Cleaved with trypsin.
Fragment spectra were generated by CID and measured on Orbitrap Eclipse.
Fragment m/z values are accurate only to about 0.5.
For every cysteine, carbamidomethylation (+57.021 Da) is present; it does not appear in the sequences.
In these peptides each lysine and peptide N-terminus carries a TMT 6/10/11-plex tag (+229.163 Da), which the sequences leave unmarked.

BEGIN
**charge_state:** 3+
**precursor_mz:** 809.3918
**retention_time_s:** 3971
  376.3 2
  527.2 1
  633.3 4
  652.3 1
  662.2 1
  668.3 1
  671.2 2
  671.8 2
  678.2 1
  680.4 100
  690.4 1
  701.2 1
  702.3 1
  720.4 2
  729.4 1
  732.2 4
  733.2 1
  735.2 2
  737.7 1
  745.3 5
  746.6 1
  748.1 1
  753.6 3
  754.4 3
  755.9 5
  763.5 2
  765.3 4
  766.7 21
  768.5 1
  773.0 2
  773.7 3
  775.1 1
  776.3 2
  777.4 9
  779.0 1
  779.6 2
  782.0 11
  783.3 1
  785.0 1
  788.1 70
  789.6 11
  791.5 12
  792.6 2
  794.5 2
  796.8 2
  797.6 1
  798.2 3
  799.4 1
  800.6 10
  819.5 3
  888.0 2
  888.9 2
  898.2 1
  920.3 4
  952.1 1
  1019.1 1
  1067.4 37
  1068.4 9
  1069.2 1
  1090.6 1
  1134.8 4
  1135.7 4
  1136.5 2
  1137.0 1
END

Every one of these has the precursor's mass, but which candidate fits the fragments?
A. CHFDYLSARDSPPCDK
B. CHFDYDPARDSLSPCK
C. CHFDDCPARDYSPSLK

B, i.e. CHFDYDPARDSLSPCK. The counts of b and y ions that match are 11 for A, 14 for B and 6 for C.

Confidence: 0.99
Assigned peaks: y1 at 376.3, y3 at 633.3, y10++ at 680.4, y4 at 720.4, b10++ at 753.6, y12++ at 819.5, y6 at 920.3, b6 at 1067.4, b6 13C at 1068.4